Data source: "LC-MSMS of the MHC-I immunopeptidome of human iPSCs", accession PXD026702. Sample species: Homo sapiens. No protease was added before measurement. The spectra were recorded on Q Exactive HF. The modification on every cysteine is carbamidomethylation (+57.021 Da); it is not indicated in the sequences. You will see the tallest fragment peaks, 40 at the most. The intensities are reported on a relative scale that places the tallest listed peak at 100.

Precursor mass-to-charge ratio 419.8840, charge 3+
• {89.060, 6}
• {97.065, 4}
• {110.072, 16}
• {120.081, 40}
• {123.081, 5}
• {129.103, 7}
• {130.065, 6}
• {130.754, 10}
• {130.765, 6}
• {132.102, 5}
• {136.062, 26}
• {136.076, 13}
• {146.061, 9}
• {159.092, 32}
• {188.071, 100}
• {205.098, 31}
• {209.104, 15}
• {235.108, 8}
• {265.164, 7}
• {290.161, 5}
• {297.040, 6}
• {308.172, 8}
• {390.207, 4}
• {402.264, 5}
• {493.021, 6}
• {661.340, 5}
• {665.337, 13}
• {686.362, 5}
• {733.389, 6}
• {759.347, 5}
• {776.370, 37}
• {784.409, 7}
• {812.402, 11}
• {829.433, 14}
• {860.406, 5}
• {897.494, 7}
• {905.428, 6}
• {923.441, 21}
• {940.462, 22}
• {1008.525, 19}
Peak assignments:
  110.07 immonium H
  120.08 immonium F
  159.09 immonium W
  205.10 y1
  209.10 b2
  290.16 b3-H2O
  308.17 b3
  665.34 b6
  784.41 a7
  812.40 b7
  923.44 b8-NH3
  940.46 b8
Best match: HAVKNDFQIW
Posterior probability: 0.99
PTMs: none
Formula: C59H84N16O15
Theoretical neutral mass: 1256.6302 Da
Error: -0.0 ppm
Cleavages seen: 6 of 9
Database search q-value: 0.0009
Source protein: Ubiquitin-associated domain-containing protein 2 (UBAC2, Q8NBM4)
Species: Homo sapiens